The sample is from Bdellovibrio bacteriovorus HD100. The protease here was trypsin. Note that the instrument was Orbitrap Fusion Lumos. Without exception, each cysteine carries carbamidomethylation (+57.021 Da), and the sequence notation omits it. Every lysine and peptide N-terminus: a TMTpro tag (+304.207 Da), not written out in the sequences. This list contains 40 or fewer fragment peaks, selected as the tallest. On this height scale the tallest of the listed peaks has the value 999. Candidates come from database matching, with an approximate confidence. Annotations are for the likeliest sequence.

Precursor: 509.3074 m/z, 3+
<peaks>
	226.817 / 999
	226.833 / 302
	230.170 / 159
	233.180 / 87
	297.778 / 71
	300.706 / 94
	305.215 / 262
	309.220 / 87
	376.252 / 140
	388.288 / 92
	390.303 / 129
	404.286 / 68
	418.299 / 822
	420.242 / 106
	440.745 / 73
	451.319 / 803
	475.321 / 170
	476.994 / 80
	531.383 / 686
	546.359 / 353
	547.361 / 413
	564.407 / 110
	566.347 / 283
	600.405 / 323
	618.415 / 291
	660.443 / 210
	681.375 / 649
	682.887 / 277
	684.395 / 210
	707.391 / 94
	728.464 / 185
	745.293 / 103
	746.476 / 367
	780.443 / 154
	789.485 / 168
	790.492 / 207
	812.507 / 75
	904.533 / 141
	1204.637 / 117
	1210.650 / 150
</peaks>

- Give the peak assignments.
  {"b1": 418.299, "y1": 451.319, "b2": 531.383, "y3": 681.375, "b4": 746.476, "b3-H2O": 600.405, "b3": 618.415, "y2": 566.347, "intact tag": 305.215, "b4-H2O": 728.464, "y4": 780.443, "a1": 390.303}

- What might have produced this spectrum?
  {"LLSQVDDK": "almost certain, 99%"}

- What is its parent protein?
  Adenylate cyclase, putative (cyaB, Q6MRJ8), residues 378 to 385.

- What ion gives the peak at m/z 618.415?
  The signal at m/z 618.415 is annotated b3: the first 3 residues (LLS), charge 1+.

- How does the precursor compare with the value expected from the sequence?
  The calculated value is m/z 509.3076, and the resulting error is -0.3 ppm.